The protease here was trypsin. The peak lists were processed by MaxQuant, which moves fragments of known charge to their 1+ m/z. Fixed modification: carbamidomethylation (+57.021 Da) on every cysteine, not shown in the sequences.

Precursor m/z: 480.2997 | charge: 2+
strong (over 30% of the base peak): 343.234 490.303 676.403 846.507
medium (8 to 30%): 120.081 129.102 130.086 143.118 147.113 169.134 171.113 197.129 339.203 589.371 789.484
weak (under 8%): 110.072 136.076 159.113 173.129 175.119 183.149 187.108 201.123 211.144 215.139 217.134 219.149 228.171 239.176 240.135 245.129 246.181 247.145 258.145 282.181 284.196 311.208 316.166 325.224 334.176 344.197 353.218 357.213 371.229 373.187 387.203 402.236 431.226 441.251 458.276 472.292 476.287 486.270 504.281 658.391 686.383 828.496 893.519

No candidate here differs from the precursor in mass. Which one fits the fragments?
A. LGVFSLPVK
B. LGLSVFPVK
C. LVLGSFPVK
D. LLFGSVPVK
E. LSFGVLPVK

B: LGLSVFPVK. Matching b and y ions: 7 for A, 11 for B, 5 for C, 4 for D and 6 for E.

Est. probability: 0.99
Fragment matches: y1 = 147.113 | y2 = 246.181 | y3 = 343.234 | y4 = 490.303 | y5 = 589.371 | y6 = 676.403 | y7 = 789.484 | y8 = 846.507 | b2 = 171.113 | b3 = 284.196 | b4 = 371.229 | y1-H2O = 129.102 | y1-NH3 = 130.086 | y2-H2O = 228.171 | y3-H2O = 325.224 | y4-H2O = 472.292 | y6-H2O = 658.391 | y8-H2O = 828.496 | b4-H2O = 353.218 | a2 = 143.118 | internal-SV-CO = 159.113 | internal-PV-CO = 169.134 | internal-LS-CO = 173.129 | internal-SV = 187.108 | internal-PV = 197.129 | internal-LS = 201.123 | internal-FP-CO = 217.134 | internal-VF-CO = 219.149 | internal-GLS-H2O = 240.135 | internal-FP = 245.129 | internal-VF = 247.145 | internal-GLS = 258.145 | internal-SVF-H2O = 316.166 | internal-SVF = 334.176 | internal-VFP = 344.197 | internal-GLSV = 357.213 | internal-SVFP = 431.226 | imm F = 120.081